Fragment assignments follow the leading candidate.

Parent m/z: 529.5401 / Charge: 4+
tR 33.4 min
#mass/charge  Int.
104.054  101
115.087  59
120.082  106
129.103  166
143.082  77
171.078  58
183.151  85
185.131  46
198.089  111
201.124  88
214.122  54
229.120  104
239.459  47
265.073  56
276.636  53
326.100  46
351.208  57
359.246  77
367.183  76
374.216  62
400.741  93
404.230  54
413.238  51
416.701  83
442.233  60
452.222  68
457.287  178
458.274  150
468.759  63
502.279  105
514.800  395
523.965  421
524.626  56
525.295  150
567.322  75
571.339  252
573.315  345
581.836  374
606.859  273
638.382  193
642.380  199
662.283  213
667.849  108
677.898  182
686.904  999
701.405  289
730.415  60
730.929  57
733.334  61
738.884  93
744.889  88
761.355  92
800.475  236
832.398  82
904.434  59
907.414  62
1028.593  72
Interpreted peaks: 104.054 is Imm-M, 115.087 is internal AA-CO, 143.082 is internal AA, 185.131 is internal AL, 201.124 is internal LD-CO, 214.122 is internal AAA, 229.120 is internal LD, 351.208 is y(7)++, 374.216 is y(4)+, 400.741 is y(8)++, 416.701 is b(8)++, 452.222 is b(9)++, 457.287 is y(9)++, 502.279 is y(5)+, 514.800 is y(10)++, 571.339 is y(11)++, 573.315 is y(6)+, 606.859 is y(12)++, 642.380 is y(13)++, 662.283 is b(6)+, 677.898 is y(14)++, 701.405 is y(7)+, 761.355 is b(7)+, 800.475 is y(8)+, 832.398 is b(8)+, 1028.593 is y(10)+
Putative IDs: {"MDKSEAVAAALDIVKAQAGAR": 0.99}
Modifications: none; Formula: C89H155N27O30S; Intensity explained: 48%; Bonds covered: 12 of 20; From protein: Transcriptional regulator (C3Y92_02295, A0A4P6HGE6); Protein positions: 1-21; Neutral mass: 2114.131 Da

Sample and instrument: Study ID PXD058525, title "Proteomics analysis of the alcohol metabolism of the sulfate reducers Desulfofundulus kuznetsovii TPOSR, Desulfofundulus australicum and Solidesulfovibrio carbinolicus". Protease used: trypsin. Spectra from Orbitrap Exploris 480, fragmentation method HCD.